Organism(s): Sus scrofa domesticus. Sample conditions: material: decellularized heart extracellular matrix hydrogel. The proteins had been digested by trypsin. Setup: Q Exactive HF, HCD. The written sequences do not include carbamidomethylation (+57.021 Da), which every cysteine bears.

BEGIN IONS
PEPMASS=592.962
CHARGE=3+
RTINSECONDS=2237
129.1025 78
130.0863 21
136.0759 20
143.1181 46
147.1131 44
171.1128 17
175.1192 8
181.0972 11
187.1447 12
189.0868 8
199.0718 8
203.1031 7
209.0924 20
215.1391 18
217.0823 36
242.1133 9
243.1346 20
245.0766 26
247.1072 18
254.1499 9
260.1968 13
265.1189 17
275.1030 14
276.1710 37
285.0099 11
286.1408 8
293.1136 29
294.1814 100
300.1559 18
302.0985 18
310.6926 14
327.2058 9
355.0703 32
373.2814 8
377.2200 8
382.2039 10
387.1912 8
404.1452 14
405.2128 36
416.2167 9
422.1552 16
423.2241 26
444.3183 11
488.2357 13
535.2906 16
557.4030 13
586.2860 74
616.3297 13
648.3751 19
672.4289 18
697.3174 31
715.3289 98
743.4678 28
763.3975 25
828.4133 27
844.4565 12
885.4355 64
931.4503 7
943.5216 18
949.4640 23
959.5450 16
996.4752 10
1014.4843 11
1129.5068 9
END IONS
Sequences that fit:
1. FKTTGLDEGLEYEFK: very strong
Modifications: none; Calculated mass: 1775.8618 Da; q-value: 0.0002; Neutral mass: 1775.864 Da; Residues whose order the peaks leave open: F1-K2, T4-G5
Peaks accounted for: y1 (147.1131) | y2 (294.1814) | y3 (423.2241) | y4 (586.2860) | y5 (715.3289) | y6 (828.4133) | y7 (885.4355) | y8 (1014.4843) | y9 (1129.5068) | b2 (276.1710) | b3 (377.2200) | b5 (535.2906) | b6 (648.3751) | b7 (763.3975) | b7++ (382.2039) | b9 (949.4640) | y1-H2O (129.1025) | y1-NH3 (130.0863) | y3-H2O (405.2128) | y5-H2O (697.3174) | y8-H2O (996.4752) | b9-H2O (931.4503) | internal GL-CO (143.1181) | internal GL (171.1128) | internal TT (203.1031) | internal LE-CO (215.1391) | internal DE-CO (217.0823) | internal LE (243.1346) | internal DE (245.0766) | internal EY-CO (265.1189) | internal EY-H2O (275.1030) | internal GLD (286.1408) | internal EY (293.1136) | internal EGL (300.1559) | internal DEG (302.0985) | internal TGLD (387.1912) | internal EYE-H2O (404.1452) | internal EYE (422.1552) | imm Y (136.0759)